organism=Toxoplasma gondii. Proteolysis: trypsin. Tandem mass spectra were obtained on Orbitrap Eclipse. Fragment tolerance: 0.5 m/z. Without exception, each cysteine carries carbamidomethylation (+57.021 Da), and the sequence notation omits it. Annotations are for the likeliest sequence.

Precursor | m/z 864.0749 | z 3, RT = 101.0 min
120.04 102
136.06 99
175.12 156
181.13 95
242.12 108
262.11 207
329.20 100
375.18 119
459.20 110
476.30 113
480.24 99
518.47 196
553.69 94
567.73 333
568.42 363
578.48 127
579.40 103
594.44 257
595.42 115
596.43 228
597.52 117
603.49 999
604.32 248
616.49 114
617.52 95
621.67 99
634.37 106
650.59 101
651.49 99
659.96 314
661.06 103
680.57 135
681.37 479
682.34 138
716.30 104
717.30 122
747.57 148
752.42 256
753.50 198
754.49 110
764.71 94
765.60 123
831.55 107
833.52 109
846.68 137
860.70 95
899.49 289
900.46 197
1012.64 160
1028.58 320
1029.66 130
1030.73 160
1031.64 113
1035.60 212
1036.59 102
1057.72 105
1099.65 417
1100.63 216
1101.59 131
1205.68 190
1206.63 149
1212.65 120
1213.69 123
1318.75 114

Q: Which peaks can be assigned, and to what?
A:
175.12: y1
594.44: y4
681.37: y5
752.42: y6
899.49: y7
1028.58: y8
1099.65: y9
1212.65: y10
242.12: b2
329.20: b3
596.43: b6
860.70: b8
1030.73: b10
846.68: b16 2+
480.24: b5-NH3
578.48: b6-H2O
1012.64: b10-H2O
568.42: a6
120.04: immonium F
136.06: immonium Y
595.42: y4 isotope
597.52: b6 isotope
682.34: y5 isotope
900.46: y7 isotope
1029.66: y8 isotope
1031.64: b10 isotope
1100.63: y9 isotope

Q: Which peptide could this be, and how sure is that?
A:
#1 QLSPAVTYGLCSTLAEFASCCVR, firm

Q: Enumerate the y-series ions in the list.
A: y1, y4, y5, y6, y7, y8, y9 and y10.

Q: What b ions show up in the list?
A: b2, b3, b6, b8, b10 and b16.